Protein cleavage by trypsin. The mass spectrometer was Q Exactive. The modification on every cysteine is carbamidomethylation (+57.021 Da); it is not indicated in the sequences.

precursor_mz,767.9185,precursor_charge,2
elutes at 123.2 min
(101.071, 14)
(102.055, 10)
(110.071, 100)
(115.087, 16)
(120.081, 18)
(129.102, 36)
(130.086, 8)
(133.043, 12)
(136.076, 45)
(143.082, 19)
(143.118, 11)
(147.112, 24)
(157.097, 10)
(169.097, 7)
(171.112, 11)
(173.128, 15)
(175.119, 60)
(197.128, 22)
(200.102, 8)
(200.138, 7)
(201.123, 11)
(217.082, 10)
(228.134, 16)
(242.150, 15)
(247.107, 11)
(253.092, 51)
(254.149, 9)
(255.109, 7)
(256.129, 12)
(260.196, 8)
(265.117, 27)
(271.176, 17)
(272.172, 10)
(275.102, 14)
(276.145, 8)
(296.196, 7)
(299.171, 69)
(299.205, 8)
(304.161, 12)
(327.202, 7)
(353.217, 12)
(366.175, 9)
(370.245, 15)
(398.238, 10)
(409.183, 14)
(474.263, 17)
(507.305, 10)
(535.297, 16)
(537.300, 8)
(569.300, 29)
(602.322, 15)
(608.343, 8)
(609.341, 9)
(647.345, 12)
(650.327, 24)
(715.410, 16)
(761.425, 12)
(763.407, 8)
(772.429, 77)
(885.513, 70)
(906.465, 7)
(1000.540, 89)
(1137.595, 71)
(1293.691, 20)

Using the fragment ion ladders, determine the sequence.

The neutral mass is 1533.822 Da for the 2+ precursor at m/z 767.9185.

y ladder (C-terminus first), start = water + proton (19.018):
y1 175.119: +156.101 = R
y2 304.161: +129.042 = E
y4 474.263: +170.102 = possibly A + V, or G + L/I (order not shown)
y5 602.322: +128.059 = Q
y6 715.410: +113.088 = L/I
y7 772.429: +57.019 = G
y8 885.513: +113.084 = L/I
y9 1000.540: +115.027 = D
y10 1137.595: +137.055 = H
y? 1293.691: +156.096 = possibly R, or G + V (order not shown)
From the end of the y ladder to the whole peptide (MH+): 241.14 = possibly L/I + Q (order not shown)

b-ion series, N-terminus onward, starting at 1.007 (a proton):
b2 143.082: +142.075 = a gap consistent with A + A
b3 242.150: +99.068 = V
b4 299.171: +57.021 = G
b5 398.238: +99.067 = V
b6 535.297: +137.059 = H
b7 650.327: +115.030 = D
b8 763.407: +113.080 = L/I

The steps fix <gap 142.075>VGVHDLGLQ<gap 170.102>ER, where a mass stands for residues that they leave open. L is written for L/I.

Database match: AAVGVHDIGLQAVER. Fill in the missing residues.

AA weighs 142.074, for the gap of 142.075.
AV weighs 170.106, for the gap of 170.102.
The whole peptide comes to 1533.826 Da, against 1533.822 measured.

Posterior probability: 0.99
Identified fragments:
* 101.071 = Q immonium
* 102.055 = E immonium
* 110.071 = H immonium
* 115.087 = a2
* 129.102 = VG-CO internal
* 143.082 = b2
* 143.118 = AV-CO internal
* 157.097 = VG internal
* 171.112 = AV internal
* 175.119 = y1
* 200.102 = QA internal
* 228.134 = AVG internal
* 242.150 = b3
* 253.092 = HD internal
* 271.176 = a4
* 299.171 = b4
* 304.161 = y2
* 327.202 = AVGV internal
* 366.175 = HDI internal
* 370.245 = a5
* 398.238 = b5
* 409.183 = GVHD internal
* 474.263 = y4
* 507.305 = a6
* 535.297 = b6
* 569.300 = y10^2
* 602.322 = y5
* 647.345 = y12^2
* 650.327 = b7
* 715.410 = y6
* 763.407 = b8
* 772.429 = y7
* 885.513 = y8
* 1000.540 = y9
* 1137.595 = y10
* 1293.691 = y12